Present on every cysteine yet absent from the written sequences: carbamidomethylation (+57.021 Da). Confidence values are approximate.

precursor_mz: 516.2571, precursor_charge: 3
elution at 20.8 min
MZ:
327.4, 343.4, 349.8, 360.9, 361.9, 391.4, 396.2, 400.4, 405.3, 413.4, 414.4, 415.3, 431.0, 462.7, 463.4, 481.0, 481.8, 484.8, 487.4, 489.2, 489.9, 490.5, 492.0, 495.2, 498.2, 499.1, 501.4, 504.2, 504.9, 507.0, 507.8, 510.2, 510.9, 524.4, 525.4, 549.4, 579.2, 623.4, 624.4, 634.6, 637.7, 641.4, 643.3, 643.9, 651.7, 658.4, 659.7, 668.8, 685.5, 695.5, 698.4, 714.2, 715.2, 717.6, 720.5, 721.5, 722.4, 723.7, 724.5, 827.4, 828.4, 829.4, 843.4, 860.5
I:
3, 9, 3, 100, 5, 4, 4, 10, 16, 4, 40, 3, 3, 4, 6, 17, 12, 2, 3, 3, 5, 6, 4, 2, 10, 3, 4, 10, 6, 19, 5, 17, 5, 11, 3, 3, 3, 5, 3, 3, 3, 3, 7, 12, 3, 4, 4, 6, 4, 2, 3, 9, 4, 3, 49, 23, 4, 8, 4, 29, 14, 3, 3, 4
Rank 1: LCHETGEPVYITK
P(correct): 99%
Alternatives: none found
Chemical formula: C68H107N17O22S; Matched intensity: 51%; Backbone bonds with an ion: 3 of 12; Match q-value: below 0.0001; From protein: Antitoxin (B2M23_02005, A0AAC9QRG3); Residues: 19-31; Taxon: Eubacterium limosum; Residues whose order the peaks leave open: L1-G6, P8-V9, Y10-K13
Explained peaks: 524.4 (y4+) | 720.5 (y6+) | 360.9 (y6++) | 698.4 (b6+) | 827.4 (b7+) | 414.4 (b7++) | 343.4 (y3-H2O+) | 405.3 (b7-H2O++) | 525.4 (y4+ M+1) | 721.5 (y6+ M+1) | 828.4 (b7+ M+1)

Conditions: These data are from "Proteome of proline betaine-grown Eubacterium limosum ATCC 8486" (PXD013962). The origin of the sample is Eubacterium limosum. Sample conditions: strain: ATCC 8486; material: cells; medium: defined medium with 50 mM proline betaine; treatment: growth substrate proline betaine. Proteolysis: trypsin. Source instrument: Orbitrap Fusion. Fragments were measured at unit resolution, so match them within 0.5 m/z.